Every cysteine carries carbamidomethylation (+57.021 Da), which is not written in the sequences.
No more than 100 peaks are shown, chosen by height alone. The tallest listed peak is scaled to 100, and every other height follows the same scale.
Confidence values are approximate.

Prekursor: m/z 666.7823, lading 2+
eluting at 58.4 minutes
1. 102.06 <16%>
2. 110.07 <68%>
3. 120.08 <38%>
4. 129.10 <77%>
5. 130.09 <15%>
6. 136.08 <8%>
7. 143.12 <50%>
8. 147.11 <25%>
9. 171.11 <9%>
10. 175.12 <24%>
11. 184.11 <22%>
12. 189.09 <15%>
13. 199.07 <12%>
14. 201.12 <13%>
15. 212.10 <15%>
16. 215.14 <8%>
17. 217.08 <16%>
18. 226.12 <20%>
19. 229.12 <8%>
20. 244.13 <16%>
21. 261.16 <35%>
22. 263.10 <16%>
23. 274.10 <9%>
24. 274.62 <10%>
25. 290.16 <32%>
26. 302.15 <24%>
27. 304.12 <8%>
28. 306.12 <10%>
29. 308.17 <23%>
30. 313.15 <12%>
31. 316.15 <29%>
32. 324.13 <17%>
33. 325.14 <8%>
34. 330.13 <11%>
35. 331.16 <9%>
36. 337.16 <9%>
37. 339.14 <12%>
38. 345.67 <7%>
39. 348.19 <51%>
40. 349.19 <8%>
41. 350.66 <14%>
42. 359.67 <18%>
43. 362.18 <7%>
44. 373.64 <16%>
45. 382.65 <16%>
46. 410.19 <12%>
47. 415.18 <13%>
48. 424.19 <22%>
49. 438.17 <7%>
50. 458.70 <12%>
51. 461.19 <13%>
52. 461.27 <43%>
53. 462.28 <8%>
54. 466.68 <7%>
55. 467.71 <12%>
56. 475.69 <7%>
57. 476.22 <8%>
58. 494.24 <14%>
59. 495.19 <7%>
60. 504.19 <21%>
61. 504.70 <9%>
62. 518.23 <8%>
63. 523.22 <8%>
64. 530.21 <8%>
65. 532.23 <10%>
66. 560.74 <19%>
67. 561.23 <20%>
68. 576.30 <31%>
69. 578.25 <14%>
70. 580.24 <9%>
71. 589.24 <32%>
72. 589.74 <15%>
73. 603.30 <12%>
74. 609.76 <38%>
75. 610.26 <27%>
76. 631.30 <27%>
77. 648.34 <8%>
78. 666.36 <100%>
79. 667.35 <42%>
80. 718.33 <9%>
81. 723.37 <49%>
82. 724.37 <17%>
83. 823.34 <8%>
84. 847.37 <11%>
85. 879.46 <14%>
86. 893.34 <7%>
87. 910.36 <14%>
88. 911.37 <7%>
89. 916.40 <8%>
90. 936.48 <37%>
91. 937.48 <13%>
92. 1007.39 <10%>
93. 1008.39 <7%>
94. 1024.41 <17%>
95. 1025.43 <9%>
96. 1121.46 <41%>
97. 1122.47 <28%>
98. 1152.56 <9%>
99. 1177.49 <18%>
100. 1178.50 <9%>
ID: NPPNSNMCGWR (confidence 99%)
Mods: only the fixed ones
Elemental formula: C54H81N19O17S2
Bonds covered: 7 of 10
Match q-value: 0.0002
From protein: MAM and LDL-receptor class A domain-containing protein 2 (DPMN_011741, A0A9D4N149)
Precursor neutral mass: 1331.550 Da
Peak annotations: 175.12 (y1), 578.25 (y4), 823.34 (y6), 910.36 (y7), 1024.41 (y8), 1121.46 (y9), 561.23 (y9++), 609.76 (y10++), 212.10 (b2), 893.34 (y7-NH3), 1007.39 (y8-NH3), 504.19 (y8-NH3++), 184.11 (a2), 504.70 (y8-NH3++ iso1), 610.26 (y10++ iso1), 1008.39 (y8-NH3 iso1), 1122.47 (y9 iso1)
Probably mixed in: GIHGEHSESEGGVFDLSNK (3+), giving 147.11 (y1), 171.11 (b2), 261.16 (y2), 308.17 (b3), 348.19 (y3), 461.27 (y4), 576.30 (y5), 631.30 (b6), 718.33 (b7), 723.37 (y6), 847.37 (b8), 879.46 (y8), 936.48 (y9), 1152.56 (y11)

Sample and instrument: The sample material stems from Dreissena rostriformis bugensis. Sample details: material: digestive gland. Enzyme: trypsin. Instrument = Q Exactive HF-X.